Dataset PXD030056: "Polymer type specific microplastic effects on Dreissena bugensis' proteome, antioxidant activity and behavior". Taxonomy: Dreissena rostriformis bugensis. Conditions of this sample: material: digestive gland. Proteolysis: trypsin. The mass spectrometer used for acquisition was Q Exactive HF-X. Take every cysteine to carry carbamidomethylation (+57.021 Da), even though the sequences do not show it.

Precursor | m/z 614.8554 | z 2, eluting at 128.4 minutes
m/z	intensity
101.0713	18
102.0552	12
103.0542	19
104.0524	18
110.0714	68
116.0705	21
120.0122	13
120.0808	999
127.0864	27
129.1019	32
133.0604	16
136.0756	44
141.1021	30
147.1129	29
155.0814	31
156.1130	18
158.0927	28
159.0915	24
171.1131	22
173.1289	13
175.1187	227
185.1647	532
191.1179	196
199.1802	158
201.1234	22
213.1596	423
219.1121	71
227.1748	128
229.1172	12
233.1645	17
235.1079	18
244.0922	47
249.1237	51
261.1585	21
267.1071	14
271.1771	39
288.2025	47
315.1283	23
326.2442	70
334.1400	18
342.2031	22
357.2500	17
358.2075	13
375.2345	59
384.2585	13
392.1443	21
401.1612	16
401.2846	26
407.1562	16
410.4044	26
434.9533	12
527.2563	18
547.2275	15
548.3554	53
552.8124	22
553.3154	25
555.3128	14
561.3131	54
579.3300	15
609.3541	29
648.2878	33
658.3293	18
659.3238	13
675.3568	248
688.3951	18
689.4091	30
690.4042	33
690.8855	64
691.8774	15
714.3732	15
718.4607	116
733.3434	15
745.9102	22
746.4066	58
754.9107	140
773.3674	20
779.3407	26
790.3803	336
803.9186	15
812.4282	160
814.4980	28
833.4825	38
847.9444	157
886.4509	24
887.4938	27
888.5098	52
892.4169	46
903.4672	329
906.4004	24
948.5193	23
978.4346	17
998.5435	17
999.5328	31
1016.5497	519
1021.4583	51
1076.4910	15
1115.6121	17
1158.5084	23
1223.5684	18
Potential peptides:
#1 LVLLDNWSLR | 0.99
Calculated mass: 1227.6976 Da
Precursor mass error: -1.1 ppm
Share of listed intensity explained: 49%
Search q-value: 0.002
From protein: Dolichyl-diphosphooligosaccharide--protein glycosyltransferase 48 kDa subunit (DPMN_119533, A0A9D4GLX7)
Cleavage: one end was not made by the enzyme
Residues whose order the peaks leave open: none
Matched peaks: y1+ 175.12, y2+ 288.20, y3+ 375.23, y4+ 561.31, y5+ 675.36, y6+ 790.38, y7+ 903.47, y8+ 1016.55, y9+ 1115.61, b2+ 213.16, b3+ 326.24, y1-NH3+ 158.09, y2-NH3+ 271.18, y3-NH3+ 358.21, y5-NH3+ 658.33, y8-H2O+ 998.54, y8-NH3+ 999.53, a2+ 185.16, int. SL-CO 173.13, int. LL-CO 199.18, int. SL 201.12, int. LL 227.17, int. LD 229.12, int. LLD 342.20, imm(W) 159.09